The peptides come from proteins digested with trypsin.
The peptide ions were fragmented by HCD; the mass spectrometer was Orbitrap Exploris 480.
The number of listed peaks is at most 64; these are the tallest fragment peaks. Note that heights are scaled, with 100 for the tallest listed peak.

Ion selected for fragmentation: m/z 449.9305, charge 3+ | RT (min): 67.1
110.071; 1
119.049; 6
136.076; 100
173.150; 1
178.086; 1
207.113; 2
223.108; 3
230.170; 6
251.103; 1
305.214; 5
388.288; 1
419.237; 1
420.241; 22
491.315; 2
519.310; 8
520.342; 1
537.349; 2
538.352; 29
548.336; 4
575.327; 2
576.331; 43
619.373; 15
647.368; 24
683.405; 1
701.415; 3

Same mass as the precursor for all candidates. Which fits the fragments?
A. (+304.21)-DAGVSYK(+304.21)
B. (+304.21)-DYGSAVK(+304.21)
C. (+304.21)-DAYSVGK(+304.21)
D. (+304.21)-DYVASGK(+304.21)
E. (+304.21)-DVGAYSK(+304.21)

E: (+304.21)-DVGAYSK(+304.21). b and y ions matched in the spectrum: 3 for A, 1 for B, 1 for C, 1 for D and 6 for E.

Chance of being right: 0.99
Peak labels: immonium Y 136.076 | int(YS-28) 223.108 | int(YS) 251.103 | whole tag 305.214 | b1 420.241 | a2 491.315 | b2 519.310 | y2-18 520.342 | y2 538.352 | a3 548.336 | b3 576.331 | a4 619.373 | b4 647.368 | y3-18 683.405 | y3 701.415